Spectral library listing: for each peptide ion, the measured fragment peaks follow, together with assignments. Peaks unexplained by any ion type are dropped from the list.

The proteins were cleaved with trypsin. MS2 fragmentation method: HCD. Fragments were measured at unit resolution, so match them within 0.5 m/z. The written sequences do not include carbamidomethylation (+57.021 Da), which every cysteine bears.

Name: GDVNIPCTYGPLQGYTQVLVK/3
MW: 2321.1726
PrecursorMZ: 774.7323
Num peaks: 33
147.1 24 y1
228.1 23 y2-18
230.1 48 y4(2+)
244.1 13 a3
246.1 22 y2
272.0 39 b3
341.1 49 y3-18
359.1 75 y3
386.1 53 b4
454.2 47 y8(2+)
458.2 18 y4
471.1 26 a5
482.1 34 b5-17
499.2 49 b5
500.2 13 b5 iso1
586.4 13 y5
687.3 38 y6
850.4 18 y7
907.5 100 y8
908.5 27 y8 iso1
912.4 10 y16(2+)
1018.5 37 y9-17
1019.5 13 y9-17 iso1
1035.5 39 y9
1036.5 18 y9 iso1
1148.6 15 y10
1245.7 35 y11
1302.7 45 y12
1303.7 28 y12 iso1
1465.7 33 y13
1466.7 14 y13 iso1
1566.7 14 y14
1567.7 13 y14 iso1
Reliability: high, 99%

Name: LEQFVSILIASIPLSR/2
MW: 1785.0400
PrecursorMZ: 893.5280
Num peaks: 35
175.0 8 y1
215.0 9 a2
243.1 18 b2
245.0 9 y2-17
371.2 29 b3
372.2 9 b3 iso1
375.1 9 y3
455.2 19 y4-17
472.2 44 y4
473.2 17 y4 iso1
490.2 9 a4
518.1 12 b4
567.3 8 y5-18
585.4 12 y5
589.2 8 a5
617.2 4 b5
672.4 33 y6
704.4 5 b6
743.4 48 y7
744.4 18 y7 iso1
799.4 7 b7-18
817.4 7 b7
856.5 43 y8
857.4 16 y8 iso1
952.5 4 y9-17
969.5 73 y9
970.5 17 y9 iso1
1082.6 26 y10
1083.6 10 y10 iso1
1151.7 6 y11-18
1169.7 100 y11
1170.7 47 y11 iso1
1268.7 41 y12
1269.7 15 y12 iso1
1415.8 25 y13
Reliability: high, 99%